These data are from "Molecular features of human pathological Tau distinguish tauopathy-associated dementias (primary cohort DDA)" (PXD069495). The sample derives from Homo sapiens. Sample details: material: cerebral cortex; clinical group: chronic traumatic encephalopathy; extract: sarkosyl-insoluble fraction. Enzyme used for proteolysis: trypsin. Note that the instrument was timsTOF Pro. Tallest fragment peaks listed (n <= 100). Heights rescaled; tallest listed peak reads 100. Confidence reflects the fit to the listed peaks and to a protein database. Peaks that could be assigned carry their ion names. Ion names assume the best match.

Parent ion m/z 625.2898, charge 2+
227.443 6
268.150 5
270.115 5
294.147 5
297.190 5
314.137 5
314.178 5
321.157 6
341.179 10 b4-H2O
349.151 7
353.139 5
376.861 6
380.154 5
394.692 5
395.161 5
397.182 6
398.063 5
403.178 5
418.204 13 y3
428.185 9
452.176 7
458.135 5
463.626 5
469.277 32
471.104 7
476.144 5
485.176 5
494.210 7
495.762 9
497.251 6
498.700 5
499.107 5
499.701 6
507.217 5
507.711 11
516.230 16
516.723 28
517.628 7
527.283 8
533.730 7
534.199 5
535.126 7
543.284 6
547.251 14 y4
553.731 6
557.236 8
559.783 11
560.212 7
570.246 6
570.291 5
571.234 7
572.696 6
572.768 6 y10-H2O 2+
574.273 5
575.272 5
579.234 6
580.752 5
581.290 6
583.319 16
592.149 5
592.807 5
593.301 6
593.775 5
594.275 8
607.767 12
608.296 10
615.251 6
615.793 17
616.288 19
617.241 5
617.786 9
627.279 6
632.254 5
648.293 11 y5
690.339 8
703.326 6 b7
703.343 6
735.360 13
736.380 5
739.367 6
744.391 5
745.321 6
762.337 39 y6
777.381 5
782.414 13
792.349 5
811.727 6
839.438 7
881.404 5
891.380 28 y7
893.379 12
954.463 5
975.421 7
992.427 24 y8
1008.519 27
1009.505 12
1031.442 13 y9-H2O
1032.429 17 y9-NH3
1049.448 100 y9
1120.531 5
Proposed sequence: SIGTENTEENR (99%)
Modifications: none | Formula: C48H80N16O23 | Share of listed intensity explained: 29% | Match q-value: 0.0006 | Protein match: Fructose-bisphosphate aldolase A (ALDOA, P04075) | Species: Homo sapiens | Neutral mass: 1248.565 Da | Termini: one end was not made by the enzyme | Order taken from the database: S1-I2, E9-R11